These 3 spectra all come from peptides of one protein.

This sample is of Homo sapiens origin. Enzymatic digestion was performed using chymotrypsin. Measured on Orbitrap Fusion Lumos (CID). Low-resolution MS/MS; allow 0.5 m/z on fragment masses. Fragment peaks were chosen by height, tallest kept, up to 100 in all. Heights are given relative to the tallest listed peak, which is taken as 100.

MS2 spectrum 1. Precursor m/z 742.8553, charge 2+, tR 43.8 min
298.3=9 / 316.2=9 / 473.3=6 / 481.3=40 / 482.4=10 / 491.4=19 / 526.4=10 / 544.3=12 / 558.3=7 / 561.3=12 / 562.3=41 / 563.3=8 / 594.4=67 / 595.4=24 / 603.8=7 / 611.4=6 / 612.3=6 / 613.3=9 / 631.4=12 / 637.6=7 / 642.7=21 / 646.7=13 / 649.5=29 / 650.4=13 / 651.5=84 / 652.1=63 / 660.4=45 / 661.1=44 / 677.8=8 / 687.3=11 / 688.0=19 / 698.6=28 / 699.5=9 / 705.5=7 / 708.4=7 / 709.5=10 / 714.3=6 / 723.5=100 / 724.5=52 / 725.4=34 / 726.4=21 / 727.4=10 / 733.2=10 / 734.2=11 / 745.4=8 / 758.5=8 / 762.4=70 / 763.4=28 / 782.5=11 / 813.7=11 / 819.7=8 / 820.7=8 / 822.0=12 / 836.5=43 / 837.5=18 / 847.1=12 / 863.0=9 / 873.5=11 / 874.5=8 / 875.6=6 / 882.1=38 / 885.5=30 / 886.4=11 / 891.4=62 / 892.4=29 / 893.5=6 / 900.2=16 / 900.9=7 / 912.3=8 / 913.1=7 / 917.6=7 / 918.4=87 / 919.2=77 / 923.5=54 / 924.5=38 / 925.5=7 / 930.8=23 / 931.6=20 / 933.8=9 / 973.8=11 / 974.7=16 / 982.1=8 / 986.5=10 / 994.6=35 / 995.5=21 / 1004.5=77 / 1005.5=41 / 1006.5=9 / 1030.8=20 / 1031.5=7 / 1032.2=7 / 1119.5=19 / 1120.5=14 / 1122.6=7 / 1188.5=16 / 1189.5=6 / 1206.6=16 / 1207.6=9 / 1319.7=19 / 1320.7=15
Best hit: SSSTQASLEIDSLF (prob. 0.99)
Peak assignments: b(5)-H2O = 473.3, y(4) = 481.3, y(4) iso1 = 482.4, b(5) = 491.4, b(6)-H2O = 544.3, b(6) = 562.3, b(6) iso1 = 563.3, y(5) = 594.4, y(5) iso1 = 595.4, b(7)-H2O = 631.4, b(7) = 649.5, b(7) iso1 = 650.4, y(6)-H2O = 705.5, y(6) = 723.5, y(6) iso1 = 724.5, precursor-H2O++ = 734.2, b(8)-NH3 = 745.4, b(8) = 762.4, b(8) iso1 = 763.4, y(7) = 836.5, y(7) iso1 = 837.5, b(9)-H2O = 873.5, b(9) = 891.4, b(9) iso1 = 892.4, y(8) = 923.5, y(8) iso1 = 924.5, b(10)-H2O = 986.5, y(9) = 994.6, y(9) iso1 = 995.5, b(10) = 1004.5, b(10) iso1 = 1005.5, b(11) = 1119.5, b(11) iso1 = 1120.5, y(10) = 1122.6, b(12)-H2O = 1188.5, b(12)-H2O iso1 = 1189.5, b(12) = 1206.6, b(12) iso1 = 1207.6, b(13) = 1319.7, b(13) iso1 = 1320.7

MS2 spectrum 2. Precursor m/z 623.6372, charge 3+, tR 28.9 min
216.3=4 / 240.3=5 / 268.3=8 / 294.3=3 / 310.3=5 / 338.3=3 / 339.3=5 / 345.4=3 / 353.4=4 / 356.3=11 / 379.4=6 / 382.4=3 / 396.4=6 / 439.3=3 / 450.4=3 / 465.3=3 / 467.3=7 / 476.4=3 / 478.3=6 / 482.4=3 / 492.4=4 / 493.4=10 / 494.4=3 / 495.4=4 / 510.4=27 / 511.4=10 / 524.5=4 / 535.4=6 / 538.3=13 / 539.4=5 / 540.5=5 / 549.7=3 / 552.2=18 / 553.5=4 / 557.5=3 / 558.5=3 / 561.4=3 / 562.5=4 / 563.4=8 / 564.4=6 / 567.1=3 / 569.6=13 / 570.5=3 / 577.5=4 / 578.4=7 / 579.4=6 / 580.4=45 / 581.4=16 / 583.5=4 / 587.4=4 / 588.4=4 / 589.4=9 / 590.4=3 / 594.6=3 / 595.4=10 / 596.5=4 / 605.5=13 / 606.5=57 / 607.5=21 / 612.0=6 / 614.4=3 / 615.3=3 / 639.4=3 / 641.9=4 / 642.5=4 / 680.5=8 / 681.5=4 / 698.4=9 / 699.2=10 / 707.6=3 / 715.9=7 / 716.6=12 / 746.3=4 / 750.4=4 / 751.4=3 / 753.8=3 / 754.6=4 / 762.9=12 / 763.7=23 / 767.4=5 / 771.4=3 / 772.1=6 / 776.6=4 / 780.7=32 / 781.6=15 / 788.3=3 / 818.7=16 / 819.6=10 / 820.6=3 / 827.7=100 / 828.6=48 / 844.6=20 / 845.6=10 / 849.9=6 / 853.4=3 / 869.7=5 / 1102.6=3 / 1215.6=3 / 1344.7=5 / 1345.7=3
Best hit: SKEEIERMVQEAEKY (prob. 0.99)
Peak assignments: y(2) = 310.3, y(3) = 439.3, y(4) = 510.4, y(4) iso1 = 511.4, y(13)+++ or b(9)++ = 552.2, b(14)+++ = 563.4, y(9)++ = 577.5, b(5) = 587.4, y(5) = 639.4, y(10)++ = 641.9, b(11)++ = 680.5, y(11)++ or b(6)-H2O = 698.4, b(6)-NH3 = 699.2, b(12)++ = 715.9, y(12)++ = 762.9, y(6) = 767.4, b(13)++ = 780.7, y(13)-H2O++ = 818.7, y(13)++ = 827.7, b(14)++ = 844.6, b(9) = 1102.6

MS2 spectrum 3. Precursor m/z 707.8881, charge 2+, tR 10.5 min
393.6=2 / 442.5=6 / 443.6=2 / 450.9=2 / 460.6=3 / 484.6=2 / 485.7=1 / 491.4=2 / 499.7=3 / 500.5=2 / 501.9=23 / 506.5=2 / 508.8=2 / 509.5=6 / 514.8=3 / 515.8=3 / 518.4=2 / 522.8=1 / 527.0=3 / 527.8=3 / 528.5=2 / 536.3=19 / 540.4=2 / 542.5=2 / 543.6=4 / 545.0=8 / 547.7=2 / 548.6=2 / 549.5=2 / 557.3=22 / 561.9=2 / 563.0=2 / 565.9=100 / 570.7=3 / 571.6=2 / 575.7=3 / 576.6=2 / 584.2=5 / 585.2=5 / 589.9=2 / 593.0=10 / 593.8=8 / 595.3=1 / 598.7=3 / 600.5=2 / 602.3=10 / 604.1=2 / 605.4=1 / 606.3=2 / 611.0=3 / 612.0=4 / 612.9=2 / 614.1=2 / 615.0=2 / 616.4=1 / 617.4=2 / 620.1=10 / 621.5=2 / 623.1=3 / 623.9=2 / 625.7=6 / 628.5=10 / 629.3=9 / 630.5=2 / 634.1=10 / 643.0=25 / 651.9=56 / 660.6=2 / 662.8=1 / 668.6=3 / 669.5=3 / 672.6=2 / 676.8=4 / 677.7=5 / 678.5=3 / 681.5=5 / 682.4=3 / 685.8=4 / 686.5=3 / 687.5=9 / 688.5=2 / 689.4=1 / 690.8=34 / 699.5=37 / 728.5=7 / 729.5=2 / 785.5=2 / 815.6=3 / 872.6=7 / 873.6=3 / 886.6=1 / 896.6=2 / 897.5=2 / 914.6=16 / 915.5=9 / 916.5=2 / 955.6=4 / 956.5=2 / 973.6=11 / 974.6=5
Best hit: GLDRTGKGERNVL (prob. 0.99)
Peak assignments: b(11)++ = 593.0, y(6)-H2O = 669.5, y(6) = 687.5, y(6) iso1 = 688.5, b(7) = 728.5, b(7) iso1 = 729.5, y(7) = 815.6, y(8) = 872.6, y(8) iso1 = 873.6, b(9) = 914.6, b(9) iso1 = 915.5, y(9)-H2O = 955.6, y(9) = 973.6, y(9) iso1 = 974.6

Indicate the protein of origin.
Heat shock 70 kDa protein 1A (HSPA1A, P0DMV8).

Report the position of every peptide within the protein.
GLDRTGKGERNVL (184-196), SSSTQASLEIDSLF (275-288), SKEEIERMVQEAEKY (511-525).

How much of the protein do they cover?
42/641 residues (7%).